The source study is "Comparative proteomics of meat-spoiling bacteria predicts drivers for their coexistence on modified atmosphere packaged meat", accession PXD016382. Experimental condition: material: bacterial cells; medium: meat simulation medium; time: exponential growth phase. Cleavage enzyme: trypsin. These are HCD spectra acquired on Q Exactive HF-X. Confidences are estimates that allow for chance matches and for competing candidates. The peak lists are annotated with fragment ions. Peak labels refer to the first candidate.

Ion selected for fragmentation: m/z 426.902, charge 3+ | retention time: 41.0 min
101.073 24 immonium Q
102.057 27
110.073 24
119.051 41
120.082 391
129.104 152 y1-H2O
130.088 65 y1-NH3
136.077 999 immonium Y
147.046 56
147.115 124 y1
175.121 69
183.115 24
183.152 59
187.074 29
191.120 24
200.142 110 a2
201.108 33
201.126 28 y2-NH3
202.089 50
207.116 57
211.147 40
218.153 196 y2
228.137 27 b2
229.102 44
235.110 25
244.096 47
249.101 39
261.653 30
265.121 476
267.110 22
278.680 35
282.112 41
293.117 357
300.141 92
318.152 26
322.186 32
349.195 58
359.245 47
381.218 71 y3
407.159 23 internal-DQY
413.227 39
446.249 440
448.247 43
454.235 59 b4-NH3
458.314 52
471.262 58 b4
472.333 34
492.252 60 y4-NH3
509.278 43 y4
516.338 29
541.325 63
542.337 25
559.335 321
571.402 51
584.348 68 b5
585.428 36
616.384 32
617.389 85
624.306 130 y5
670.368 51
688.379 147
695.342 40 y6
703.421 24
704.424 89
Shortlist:
- NLKDIADQYAK: 99%
Monoisotopic mass: 1277.6616 Da
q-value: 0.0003
Observed mass: 1277.684 Da
Likely co-fragmented peptide: YELPMAK/2 at m/z 426.23, with b2 293.117, y3 349.195, y4 446.249, y5 559.335, y6 688.379